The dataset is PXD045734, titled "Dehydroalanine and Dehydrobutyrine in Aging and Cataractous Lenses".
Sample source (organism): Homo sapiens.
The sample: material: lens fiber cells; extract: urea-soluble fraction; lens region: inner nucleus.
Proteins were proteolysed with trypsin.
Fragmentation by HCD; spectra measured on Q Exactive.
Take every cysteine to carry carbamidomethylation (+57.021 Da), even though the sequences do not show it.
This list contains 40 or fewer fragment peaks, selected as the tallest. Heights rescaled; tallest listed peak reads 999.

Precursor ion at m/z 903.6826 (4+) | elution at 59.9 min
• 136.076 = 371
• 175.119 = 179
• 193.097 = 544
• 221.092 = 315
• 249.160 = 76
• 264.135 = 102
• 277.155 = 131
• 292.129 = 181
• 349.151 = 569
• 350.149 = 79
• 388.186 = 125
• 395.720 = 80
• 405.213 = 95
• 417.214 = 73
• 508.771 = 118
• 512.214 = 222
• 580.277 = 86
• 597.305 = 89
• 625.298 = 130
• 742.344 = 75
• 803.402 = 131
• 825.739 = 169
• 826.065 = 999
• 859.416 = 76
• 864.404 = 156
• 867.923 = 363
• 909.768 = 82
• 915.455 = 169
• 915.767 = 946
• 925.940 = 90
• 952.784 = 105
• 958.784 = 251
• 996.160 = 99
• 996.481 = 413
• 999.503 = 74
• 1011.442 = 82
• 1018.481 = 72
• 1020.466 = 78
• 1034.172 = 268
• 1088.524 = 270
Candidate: GYQYLLEPGDFRHWN(+0.98)EWGAFQPQ(+0.98)MQSLRR
Estimated confidence: moderate, 65%
Also possible: GYQYLLEPGDFRHWN(+0.98)EWGAFQPQMQ(+0.98)SLRR (very low, 25%)
Protein: Beta-crystallin B1 (CRYBB1, P53674) | Neutral mass: 3610.701 Da
Annotated peaks under the best match: y1+ = 175.119 | y6++ = 395.720 | y8++ = 508.771 | y13++ = 803.402 | y14++ = 867.923 | y16++ = 1018.481 | y19+++ = 826.065 | y20+++ = 864.404 | y22+++ = 915.767 | y23+++ = 958.784 | y24+++ = 996.481 | y25+++ = 1034.172 | y26+++ = 1088.524 | b2+ = 221.092 | b3+ = 349.151 | b4+ = 512.214 | b5+ = 625.298 | y8-NH3+ = 999.503 | y14-NH3++ = 859.416 | a2+ = 193.097 | a5+ = 597.305 | internal-YL-CO = 249.160 | internal-YQ-CO = 264.135 | internal-YL = 277.155 | internal-YQ = 292.129 | internal-QYL = 405.213 | imm. Y = 136.076